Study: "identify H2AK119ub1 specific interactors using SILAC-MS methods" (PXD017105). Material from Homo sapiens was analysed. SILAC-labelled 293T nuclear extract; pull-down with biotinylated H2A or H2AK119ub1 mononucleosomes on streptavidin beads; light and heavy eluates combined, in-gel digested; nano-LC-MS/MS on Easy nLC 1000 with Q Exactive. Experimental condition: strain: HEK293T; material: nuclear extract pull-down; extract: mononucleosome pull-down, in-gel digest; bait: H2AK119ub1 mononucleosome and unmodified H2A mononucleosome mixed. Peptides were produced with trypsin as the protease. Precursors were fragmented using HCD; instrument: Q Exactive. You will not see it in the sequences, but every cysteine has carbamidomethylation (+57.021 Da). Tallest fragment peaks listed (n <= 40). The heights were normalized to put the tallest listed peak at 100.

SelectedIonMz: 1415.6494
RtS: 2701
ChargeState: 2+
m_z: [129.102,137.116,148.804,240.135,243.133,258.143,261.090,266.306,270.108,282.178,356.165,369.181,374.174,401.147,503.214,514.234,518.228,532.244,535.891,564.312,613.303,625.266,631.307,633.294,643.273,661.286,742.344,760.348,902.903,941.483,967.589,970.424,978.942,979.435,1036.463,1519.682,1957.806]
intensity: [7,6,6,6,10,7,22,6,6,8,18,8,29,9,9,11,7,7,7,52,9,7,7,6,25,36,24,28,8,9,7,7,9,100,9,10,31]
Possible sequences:
* EMLESAVLPPEDMSQSGPSGSHPQGPR[Label:13C(6)15N(4)] - 90%
Calculated mass: 2829.2937 Da; Precursor mass error: -3.3 ppm; Explained intensity: 70%; Cleavages seen: 9 of 26; From protein: Ribosomal RNA processing protein 1 homolog B (RRP1B, Q14684); Organism: Homo sapiens; Precursor neutral mass: 2829.284 Da; Order taken from the database: E1-M2, S5-A6, P9-D12, M13-H22, P23-G25, P26-R27
Peak identities:
240.14 → internal SAV-18
243.13 → internal LE
258.14 → internal SAV
261.09 → b2
282.18 → y2
356.17 → b3-18
374.17 → b3
503.21 → b4
564.31 → y5
633.29 → a6
643.27 → b6-18
661.29 → b6
742.34 → b7-18
760.35 → b7
970.42 → y19-18(2+)
979.44 → y19(2+)
1519.68 → y15